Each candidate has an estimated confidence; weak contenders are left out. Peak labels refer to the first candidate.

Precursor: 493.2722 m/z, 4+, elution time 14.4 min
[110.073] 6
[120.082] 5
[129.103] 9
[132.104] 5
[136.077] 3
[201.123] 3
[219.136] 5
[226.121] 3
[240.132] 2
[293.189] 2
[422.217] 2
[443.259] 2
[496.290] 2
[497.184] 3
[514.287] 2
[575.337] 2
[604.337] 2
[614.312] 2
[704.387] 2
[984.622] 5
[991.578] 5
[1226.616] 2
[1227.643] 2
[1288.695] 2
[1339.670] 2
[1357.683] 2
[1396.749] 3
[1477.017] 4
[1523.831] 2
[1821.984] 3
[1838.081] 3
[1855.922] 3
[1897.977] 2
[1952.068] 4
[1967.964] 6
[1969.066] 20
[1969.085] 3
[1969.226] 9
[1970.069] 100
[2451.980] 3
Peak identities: 132.104 = y1+, 219.136 = y2+, 575.337 = y5+, 704.387 = y6+, 443.259 = b4+, 991.578 = b9+, 496.290 = b9++, 1523.831 = b13+, 201.123 = y2-H2O+, 1226.616 = y10-H2O+, 614.312 = y10-NH3++, 1821.984 = b16-NH3+, 1970.069 = p+, 110.073 = imm H, 120.082 = imm F
Candidate sequences: {"ADKKAVIQHFQEKVESL": "probable, 90%"}
Mods: none; Formula: C88H144N24O27; Monoisotopic mass: 1969.0633 Da; Share of listed intensity explained: 59%; Cleavages seen: 7 of 16; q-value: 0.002; Taxon: Homo sapiens; Observed mass: 1969.060 Da; Residues whose order the peaks leave open: A1-K4, A5-H9, F10-Q11, V14-E15

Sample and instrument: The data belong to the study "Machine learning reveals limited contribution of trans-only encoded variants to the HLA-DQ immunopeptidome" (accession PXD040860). Taxonomy: Homo sapiens. Enzyme field: none; sample not digested. The data come from TripleTOF 5600.